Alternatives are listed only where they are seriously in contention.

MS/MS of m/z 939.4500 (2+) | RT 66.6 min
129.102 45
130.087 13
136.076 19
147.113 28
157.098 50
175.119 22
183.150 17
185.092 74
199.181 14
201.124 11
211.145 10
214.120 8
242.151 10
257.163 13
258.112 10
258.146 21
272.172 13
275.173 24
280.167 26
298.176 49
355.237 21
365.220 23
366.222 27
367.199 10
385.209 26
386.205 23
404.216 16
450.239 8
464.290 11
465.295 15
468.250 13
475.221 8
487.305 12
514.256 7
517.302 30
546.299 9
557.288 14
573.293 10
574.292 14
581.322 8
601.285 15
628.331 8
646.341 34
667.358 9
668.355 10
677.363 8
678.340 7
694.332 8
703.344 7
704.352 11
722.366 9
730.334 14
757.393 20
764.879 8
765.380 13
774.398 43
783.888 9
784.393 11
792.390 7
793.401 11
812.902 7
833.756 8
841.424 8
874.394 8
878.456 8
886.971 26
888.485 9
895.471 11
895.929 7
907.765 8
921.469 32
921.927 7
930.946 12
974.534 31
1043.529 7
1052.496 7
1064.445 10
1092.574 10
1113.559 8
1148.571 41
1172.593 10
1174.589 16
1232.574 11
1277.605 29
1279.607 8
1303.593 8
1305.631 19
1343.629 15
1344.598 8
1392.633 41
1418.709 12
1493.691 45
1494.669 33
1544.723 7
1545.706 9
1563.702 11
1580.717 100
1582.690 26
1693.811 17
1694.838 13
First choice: SPISTDEC[Propionamide]SIQELEQK, 90%
Backbone bonds with an ion: 14 of 15; Taxon: Homo sapiens; Neutral mass: 1876.885 Da
Fragment annotation: y_13 at 1580.717, b_2 at 185.092, a_2 at 157.098, b_3 at 298.176, y_1-H2O at 129.102, y_12 at 1493.691, y_6 at 774.398, y_9 at 1148.571, y_11 at 1392.633, y_5 at 646.341, y_8 at 974.534, y_4 at 517.302, y_10 at 1277.605, y_1 at 147.113, b_4 at 385.209, b_3-H2O at 280.167, y_2 at 275.173, y_3-H2O at 386.205, y_2-NH3 at 258.146, y_14 at 1693.811, int(PI-CO) at 183.150, y_3 at 404.216, b_6 at 601.285, b_7 at 730.334, y_2-H2O at 257.163, y_1-NH3 at 130.087, b_5-H2O at 468.250, prec-NH3++ at 930.946, y_13-NH3 at 1563.702, int(IS) at 201.124, int(QE) at 258.112, a_6 at 573.293, b_4-H2O at 367.199, int(IQ) at 242.151, int(PI) at 211.145, y_5-H2O at 628.331, y_15++ at 895.929, int(PISTD) at 514.256

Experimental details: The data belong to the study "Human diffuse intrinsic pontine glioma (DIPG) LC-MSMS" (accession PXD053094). In terms of species, the sample is from Homo sapiens. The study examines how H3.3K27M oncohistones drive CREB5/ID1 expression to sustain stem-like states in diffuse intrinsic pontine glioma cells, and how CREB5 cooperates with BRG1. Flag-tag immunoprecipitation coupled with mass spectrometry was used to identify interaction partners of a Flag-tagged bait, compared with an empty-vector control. Experimental condition: material: anti-Flag immunoprecipitate from whole-cell lysate; extract: Flag affinity pull-down, SDS-PAGE gel bands. Proteolysis was carried out with trypsin. Fragment spectra were generated by HCD and measured on Q Exactive HF.